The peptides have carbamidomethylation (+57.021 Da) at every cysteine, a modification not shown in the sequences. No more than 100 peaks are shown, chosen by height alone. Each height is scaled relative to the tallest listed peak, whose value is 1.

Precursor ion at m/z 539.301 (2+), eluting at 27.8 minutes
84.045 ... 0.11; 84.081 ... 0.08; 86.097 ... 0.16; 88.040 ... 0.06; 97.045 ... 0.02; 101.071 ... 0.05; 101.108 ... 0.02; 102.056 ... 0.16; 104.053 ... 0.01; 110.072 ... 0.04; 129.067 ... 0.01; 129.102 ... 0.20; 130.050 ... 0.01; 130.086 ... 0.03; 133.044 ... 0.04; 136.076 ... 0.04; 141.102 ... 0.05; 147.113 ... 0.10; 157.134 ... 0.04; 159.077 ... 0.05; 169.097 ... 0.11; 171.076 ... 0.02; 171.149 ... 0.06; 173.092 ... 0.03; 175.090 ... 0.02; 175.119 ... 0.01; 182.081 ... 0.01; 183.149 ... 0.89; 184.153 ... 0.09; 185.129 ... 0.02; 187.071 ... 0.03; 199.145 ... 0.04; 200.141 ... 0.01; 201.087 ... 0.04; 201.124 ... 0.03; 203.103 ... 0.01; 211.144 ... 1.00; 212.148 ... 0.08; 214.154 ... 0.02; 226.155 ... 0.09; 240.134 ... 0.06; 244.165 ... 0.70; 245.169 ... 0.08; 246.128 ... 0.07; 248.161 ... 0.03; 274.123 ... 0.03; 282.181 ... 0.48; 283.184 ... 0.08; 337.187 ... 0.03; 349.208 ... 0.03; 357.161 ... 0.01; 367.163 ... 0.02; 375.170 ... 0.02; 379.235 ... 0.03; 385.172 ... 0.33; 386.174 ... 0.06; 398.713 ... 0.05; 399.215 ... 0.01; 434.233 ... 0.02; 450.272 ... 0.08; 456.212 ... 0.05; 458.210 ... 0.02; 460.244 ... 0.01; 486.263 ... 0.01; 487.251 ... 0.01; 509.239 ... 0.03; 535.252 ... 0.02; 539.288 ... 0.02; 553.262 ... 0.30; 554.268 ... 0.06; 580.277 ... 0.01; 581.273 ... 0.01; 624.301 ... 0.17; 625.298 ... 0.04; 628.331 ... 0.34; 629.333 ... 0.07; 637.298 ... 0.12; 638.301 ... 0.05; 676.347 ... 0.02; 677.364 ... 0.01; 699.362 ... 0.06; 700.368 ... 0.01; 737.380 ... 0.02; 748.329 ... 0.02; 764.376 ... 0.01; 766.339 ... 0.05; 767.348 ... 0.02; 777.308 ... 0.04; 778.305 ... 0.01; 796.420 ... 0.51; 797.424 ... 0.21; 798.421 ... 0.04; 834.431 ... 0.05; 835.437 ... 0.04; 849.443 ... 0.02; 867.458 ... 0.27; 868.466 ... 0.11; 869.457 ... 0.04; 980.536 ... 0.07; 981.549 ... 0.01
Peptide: PLAPAPATDPK, 99%
Modifications: none
Molecular formula: C49H80N12O15
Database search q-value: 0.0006
Observed mass: 1076.587 Da
Order not shown by the fragments: P6-A7, T8-D9
Matched peaks:
84.081	immonium K-NH3
86.097	immonium L/I
88.040	immonium D
101.108	immonium K
129.102	y1-H2O
130.086	y1-NH3
141.102	internal-AP-CO
147.113	y1
157.134	internal-LA-CO
169.097	internal-AP
173.092	internal-AT
183.149	a2
184.153	a2 isotope
185.129	internal-LA
211.144	b2
212.148	b2 isotope
226.155	y2-H2O
240.134	internal-APA
244.165	y2
245.169	y2 isotope
282.181	b3
283.184	b3 isotope
337.187	internal-APAP
379.235	b4
385.172	internal-PATD
386.174	internal-PATD isotope
398.713	y8 2+
399.215	y8 2+ isotope
434.233	y9 2+
450.272	b5
460.244	y4
553.262	internal-PAPATD
554.268	internal-PAPATD isotope
628.331	y6
629.333	y6 isotope
699.362	y7
700.368	y7 isotope
796.420	y8
797.424	y8 isotope
798.421	y8 2nd isotope
834.431	b9
835.437	b9 isotope
849.443	y9-H2O
867.458	y9
868.466	y9 isotope
980.536	y10

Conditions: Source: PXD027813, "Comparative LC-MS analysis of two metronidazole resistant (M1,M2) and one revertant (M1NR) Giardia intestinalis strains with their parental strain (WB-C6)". Sample origin: Giardia lamblia ATCC 50803. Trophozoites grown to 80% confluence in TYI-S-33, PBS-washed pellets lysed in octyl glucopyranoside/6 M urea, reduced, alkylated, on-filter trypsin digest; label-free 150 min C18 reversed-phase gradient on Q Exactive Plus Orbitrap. Recorded for this sample: material: trophozoite cells; medium: TYI-S-33; strain: WB-C6; genotype: parental, metronidazole sensitive. Cleaved with trypsin. These are HCD spectra acquired on Q Exactive Plus.